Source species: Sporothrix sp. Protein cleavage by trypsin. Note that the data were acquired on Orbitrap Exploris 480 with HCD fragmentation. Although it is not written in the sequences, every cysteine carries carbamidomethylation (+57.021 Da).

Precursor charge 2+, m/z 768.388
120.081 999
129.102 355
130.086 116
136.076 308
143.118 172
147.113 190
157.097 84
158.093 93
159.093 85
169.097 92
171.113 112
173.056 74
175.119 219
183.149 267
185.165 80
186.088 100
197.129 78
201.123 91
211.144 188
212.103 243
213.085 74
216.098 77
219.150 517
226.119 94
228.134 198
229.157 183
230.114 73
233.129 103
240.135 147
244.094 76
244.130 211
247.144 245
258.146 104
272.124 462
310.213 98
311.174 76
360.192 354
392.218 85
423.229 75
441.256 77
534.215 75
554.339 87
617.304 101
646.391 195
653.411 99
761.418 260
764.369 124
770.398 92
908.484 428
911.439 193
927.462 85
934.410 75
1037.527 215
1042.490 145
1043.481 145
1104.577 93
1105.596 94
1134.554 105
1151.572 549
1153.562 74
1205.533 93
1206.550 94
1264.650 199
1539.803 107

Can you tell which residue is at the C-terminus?
That is arginine (R).

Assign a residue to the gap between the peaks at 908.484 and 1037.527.
Subtraction gives 129.043, which matches the residue mass of glutamate (E) (129.043).

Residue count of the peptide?
14 residues long.

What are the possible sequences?
DGVINEFDTSLGLR, 99%

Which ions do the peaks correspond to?
imm. F 120.081; y1-NH3+ 158.093; b2+ 173.056; y1+ 175.119; a3+ 244.130; b3+ 272.124; y6+ 646.391; y7+ 761.418; y8+ 908.484; y9+ 1037.527; y10+ 1151.572; y11+ 1264.650
Further peaks fit a co-eluting peptide: GLSAYMFFANEQR, charge 2, m/z 767.36; its peaks: b2+ 171.113; b3+ 258.146; y5+ 617.304; y6+ 764.369; y7+ 911.439